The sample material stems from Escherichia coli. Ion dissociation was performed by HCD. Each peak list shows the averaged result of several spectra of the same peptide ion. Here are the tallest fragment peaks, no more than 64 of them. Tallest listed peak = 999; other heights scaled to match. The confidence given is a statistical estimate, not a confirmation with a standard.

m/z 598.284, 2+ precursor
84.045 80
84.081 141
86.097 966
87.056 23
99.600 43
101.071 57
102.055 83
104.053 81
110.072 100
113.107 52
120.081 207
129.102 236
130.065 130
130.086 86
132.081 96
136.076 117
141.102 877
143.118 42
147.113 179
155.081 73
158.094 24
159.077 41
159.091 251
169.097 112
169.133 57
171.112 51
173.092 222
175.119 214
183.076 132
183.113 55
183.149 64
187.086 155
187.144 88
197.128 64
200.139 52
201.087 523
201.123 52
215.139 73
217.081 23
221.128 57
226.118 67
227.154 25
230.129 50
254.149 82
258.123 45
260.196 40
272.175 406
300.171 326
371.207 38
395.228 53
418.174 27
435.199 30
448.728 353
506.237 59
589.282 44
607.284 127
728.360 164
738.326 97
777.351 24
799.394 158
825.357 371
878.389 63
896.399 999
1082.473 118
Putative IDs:
1. IWASMTAMER	secure
Elemental formula: C51H82N14O15S2
Calculated monoisotopic mass: 1194.5525 Da
Explained intensity: 50%
Species: Escherichia coli
Interpreted peaks: 175.119 is y1; 435.199 is y3; 506.237 is y4; 607.284 is y5; 738.326 is y6; 825.357 is y7; 896.399 is y8; 1082.473 is y9; 300.171 is b2; 371.207 is b3; 589.282 is b5; 158.094 is y1-NH3; 418.174 is y3-NH3; 878.389 is y8-H2O; 272.175 is a2; 155.081 is int TA-H2O; 159.077 is int AS; 173.092 is int TA; 230.129 is int WA-CO; 258.123 is int WA; 84.045 is immonium E-H2O; 86.097 is immonium L/I; 102.055 is immonium E; 104.053 is immonium M; 159.091 is immonium W